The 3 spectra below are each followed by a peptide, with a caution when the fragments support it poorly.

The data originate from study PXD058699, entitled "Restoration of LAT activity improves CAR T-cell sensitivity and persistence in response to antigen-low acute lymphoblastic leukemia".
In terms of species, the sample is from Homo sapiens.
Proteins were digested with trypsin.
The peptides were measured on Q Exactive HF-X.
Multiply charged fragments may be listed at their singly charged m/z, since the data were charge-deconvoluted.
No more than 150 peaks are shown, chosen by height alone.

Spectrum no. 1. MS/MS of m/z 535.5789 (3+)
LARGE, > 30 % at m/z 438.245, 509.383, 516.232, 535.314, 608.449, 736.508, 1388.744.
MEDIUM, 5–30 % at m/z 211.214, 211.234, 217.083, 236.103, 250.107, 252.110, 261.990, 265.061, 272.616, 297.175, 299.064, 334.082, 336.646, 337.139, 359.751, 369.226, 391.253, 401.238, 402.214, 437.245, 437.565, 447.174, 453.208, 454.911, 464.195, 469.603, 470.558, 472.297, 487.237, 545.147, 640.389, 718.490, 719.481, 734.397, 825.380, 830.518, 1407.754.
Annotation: {"509.383": "y4", "608.449": "y5", "736.508": "y6", "252.110": "b2", "719.481": "y6-17", "545.147": "b5-98"}
Candidate peptides:
- NHGS[+79.9663]S[+79.9663]PEQVVR[+6.0201]PK[+4.0251] (confidence 90%)
Intensity explained: 18%
Measured neutral mass: 1603.715 Da

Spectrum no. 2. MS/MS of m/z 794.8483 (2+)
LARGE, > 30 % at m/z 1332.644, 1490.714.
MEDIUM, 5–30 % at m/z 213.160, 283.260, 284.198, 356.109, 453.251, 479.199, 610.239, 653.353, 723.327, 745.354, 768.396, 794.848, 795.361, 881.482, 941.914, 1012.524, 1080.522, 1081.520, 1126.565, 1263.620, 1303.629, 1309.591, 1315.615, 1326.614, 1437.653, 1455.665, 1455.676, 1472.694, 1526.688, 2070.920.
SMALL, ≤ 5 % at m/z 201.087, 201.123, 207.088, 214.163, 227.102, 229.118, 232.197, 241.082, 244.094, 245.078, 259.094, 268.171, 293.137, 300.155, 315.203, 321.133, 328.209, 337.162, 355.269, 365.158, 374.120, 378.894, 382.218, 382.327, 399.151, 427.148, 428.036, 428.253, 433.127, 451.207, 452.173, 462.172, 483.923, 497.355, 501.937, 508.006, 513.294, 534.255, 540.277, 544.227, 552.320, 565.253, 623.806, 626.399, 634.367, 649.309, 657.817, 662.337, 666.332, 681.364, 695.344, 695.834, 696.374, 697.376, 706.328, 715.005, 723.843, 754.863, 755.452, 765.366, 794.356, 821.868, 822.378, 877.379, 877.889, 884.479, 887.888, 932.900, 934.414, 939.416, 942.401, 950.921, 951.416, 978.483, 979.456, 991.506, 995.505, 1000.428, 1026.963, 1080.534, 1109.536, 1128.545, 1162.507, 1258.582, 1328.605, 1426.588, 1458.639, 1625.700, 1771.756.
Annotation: {"268.171": "y2", "382.218": "y3", "453.251": "y4", "552.320": "y5", "681.364": "y6", "768.396": "y7", "881.482": "y8", "1012.524": "y9", "1126.565": "y10", "1263.620": "y11", "995.505": "y9-17", "1109.536": "y10-17", "623.806": "y11-17^2+", "1332.644": "y12-98", "695.344": "y13-98^2+", "365.158": "b4-98", "479.199": "b5-98", "610.239": "b6-98", "723.327": "b7-98", "794.848": "prec^2+", "300.155": "int(EVA)"}
Candidate peptides:
- TGS[+79.9663]HNMLSEVANSR[+6.0201] (confidence 75%)
- T[+79.9663]GSHNMLSEVANSR[+6.0201] (confidence 25%)
Same sequence; the site is what is uncertain.
Measured neutral mass: 1587.682 Da

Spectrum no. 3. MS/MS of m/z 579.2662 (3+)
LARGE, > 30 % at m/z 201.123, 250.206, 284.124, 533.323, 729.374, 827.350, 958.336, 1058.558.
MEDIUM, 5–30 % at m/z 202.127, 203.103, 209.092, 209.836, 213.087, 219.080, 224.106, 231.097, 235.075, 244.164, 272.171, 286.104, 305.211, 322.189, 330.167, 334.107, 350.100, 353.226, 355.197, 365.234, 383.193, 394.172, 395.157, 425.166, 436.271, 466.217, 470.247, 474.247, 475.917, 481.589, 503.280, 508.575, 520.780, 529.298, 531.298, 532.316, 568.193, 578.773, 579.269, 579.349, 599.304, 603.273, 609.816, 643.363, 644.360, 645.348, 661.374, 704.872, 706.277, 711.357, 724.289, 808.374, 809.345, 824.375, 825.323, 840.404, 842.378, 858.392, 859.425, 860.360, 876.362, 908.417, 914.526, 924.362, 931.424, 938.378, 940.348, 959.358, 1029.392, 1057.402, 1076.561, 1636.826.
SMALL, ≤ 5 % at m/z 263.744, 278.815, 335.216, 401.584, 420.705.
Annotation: {"250.206": "y2", "365.234": "y3", "436.271": "y4", "533.323": "y5", "661.374": "y6", "914.526": "y9", "231.097": "b2", "644.360": "y6-17", "322.189": "y6-18^2+", "213.087": "b2-18", "724.289": "b7-98", "958.336": "b9-18", "1057.402": "b10-18", "203.103": "a2", "579.269": "prec^3+", "284.124": "int(PAD)", "383.193": "int(PADV)"}
Candidate peptides:
- ETGTEHS[+79.9663]PGVQPADVK[+4.0251] (confidence 70%)
- ETGT[+79.9663]EHSPGVQPADVK[+4.0251] (confidence 20%)
Same sequence; the site is what is uncertain.
Measured neutral mass: 1734.777 Da